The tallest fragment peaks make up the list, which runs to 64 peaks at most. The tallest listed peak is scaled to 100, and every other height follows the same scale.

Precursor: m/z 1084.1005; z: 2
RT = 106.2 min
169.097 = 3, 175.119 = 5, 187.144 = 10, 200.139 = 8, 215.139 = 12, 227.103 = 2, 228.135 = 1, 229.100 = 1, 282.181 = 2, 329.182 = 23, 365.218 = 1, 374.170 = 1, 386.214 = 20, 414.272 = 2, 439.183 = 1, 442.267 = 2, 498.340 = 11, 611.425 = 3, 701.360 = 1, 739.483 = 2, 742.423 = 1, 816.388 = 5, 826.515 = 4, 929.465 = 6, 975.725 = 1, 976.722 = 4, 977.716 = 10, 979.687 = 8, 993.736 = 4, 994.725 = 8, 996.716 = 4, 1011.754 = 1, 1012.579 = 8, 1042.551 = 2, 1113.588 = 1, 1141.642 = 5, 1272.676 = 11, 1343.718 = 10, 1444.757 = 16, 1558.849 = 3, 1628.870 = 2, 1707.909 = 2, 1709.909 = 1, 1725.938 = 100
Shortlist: {"TINIPALTAMEWSQLPLLR": "secure, 99%"}
PTMs: none
Elemental formula: C99H163N25O27S
Precursor error: -0.3 ppm
Intensity explained: 71%
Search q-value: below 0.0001
Precursor neutral mass: 2166.186 Da
Peak labels:
169.097 = 3 (int PA), 175.119 = 5 (y1), 187.144 = 10 (a2), 200.139 = 8 (int IN-CO), 215.139 = 12 (b2), 227.103 = 2 (n/a), 228.135 = 1 (int IN), 229.100 = 1 (n/a), 282.181 = 2 (int IPA), 329.182 = 23 (b3), 365.218 = 1 (n/a), 374.170 = 1 (n/a), 386.214 = 20 (n/a), 414.272 = 2 (a4), 439.183 = 1 (n/a), 442.267 = 2 (b4), 498.340 = 11 (y4), 611.425 = 3 (y5), 701.360 = 1 (n/a), 739.483 = 2 (y6), 742.423 = 1 (n/a), 816.388 = 5 (n/a), 826.515 = 4 (y7), 929.465 = 6 (n/a), 975.725 = 1 (n/a), 976.722 = 4 (n/a), 977.716 = 10 (n/a), 979.687 = 8 (n/a), 993.736 = 4 (n/a), 994.725 = 8 (n/a), 996.716 = 4 (n/a), 1011.754 = 1 (n/a), 1012.579 = 8 (n/a), 1042.551 = 2 (n/a), 1113.588 = 1 (n/a), 1141.642 = 5 (y9), 1272.676 = 11 (y10), 1343.718 = 10 (y11), 1444.757 = 16 (y12), 1558.849 = 3 (n/a), 1628.870 = 2 (y14), 1707.909 = 2 (n/a), 1709.909 = 1 (n/a), 1725.938 = 100 (y15)

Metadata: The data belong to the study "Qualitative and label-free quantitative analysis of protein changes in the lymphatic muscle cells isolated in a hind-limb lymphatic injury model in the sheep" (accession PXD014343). Taxonomy: Ovis aries. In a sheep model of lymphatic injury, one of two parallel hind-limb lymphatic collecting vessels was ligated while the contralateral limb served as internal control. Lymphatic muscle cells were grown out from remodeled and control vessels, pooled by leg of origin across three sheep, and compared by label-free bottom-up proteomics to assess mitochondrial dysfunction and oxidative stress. Conditions of this sample: material: primary lymphatic muscle cells (cultured); medium: DMEM high glucose with 10% fetal bovine serum; pooling: cells pooled from three sheep by leg of origin. The peptides result from digestion with trypsin. Spectrometer: Q Exactive.